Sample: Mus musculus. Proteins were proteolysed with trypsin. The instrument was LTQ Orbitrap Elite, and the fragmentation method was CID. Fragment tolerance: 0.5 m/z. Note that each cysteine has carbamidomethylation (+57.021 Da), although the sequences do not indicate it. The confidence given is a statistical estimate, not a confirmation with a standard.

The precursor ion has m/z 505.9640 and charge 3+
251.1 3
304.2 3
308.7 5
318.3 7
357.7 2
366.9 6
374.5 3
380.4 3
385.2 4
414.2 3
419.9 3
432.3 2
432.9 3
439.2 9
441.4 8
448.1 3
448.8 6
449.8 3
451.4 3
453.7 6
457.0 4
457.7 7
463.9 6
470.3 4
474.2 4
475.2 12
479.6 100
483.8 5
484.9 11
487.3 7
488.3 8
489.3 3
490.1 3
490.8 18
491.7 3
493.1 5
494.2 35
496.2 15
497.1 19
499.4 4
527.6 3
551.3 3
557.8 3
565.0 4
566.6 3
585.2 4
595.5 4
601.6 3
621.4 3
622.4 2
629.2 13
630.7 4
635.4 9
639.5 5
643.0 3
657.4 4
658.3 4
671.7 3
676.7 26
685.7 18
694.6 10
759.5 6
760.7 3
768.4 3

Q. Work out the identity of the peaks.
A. 639.5 y(5), 768.4 y(6) +E, 385.2 b(3) +VRE, 635.4 b(5) +IH, 439.2 b(7)^2+ +LE, 629.2 b(10)^2+ +HNK, 685.7 b(11)^2+ +L, 676.7 b(11)-18^2+

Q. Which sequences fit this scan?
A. VREIHLEHNKLK
Certainty: firm, 99%